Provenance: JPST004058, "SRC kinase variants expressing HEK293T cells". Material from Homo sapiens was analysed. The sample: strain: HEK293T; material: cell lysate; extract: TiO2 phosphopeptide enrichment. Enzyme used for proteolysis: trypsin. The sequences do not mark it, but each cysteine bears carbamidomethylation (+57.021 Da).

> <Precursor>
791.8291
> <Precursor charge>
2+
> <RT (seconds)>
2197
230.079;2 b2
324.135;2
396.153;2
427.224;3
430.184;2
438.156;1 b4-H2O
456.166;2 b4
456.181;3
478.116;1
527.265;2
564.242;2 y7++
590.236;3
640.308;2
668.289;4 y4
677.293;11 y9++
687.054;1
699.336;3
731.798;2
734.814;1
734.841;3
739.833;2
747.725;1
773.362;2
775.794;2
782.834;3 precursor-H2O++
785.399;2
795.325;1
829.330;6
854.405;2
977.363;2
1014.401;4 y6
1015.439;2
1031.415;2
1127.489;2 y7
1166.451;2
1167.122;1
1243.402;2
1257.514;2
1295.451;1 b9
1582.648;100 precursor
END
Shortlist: {"DNPEIWCHY(ph)LR": "99%"}
Calculated mass: 1581.6436 Da | Precursor error: +0.1 ppm | Intensity explained: 68% | Protein match: Zinc finger C3H1 domain-containing protein (ZFC3H1, O60293) | Position in protein: 1399-1409 | Organism: Homo sapiens